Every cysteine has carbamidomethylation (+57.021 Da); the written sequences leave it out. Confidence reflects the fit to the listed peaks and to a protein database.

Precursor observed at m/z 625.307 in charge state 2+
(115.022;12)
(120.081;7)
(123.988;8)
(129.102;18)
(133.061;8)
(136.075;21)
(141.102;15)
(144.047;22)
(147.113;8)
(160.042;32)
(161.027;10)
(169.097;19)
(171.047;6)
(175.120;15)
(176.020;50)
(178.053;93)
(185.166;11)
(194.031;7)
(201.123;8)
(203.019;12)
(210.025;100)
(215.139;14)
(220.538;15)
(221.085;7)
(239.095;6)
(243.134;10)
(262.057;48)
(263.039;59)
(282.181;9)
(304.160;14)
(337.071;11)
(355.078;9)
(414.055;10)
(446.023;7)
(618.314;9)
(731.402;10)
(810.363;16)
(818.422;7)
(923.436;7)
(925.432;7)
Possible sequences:
1. GTPALYVEDER [fairly high, 90%]
PTMs: none | Calculated monoisotopic mass: 1248.5986 Da | Matched intensity: 10% | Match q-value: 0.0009 | Order not fixed by the main ion series: G1-A4, Y6-D9
Peak labels:
136.08 → immonium Y
810.36 → y6
175.12 → y1
304.16 → y2
923.44 → y7

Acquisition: Digestion protease: trypsin. The experiment used Orbitrap Fusion as its mass spectrometer. The peak lists were processed by MaxQuant, which moves fragments of known charge to their 1+ m/z.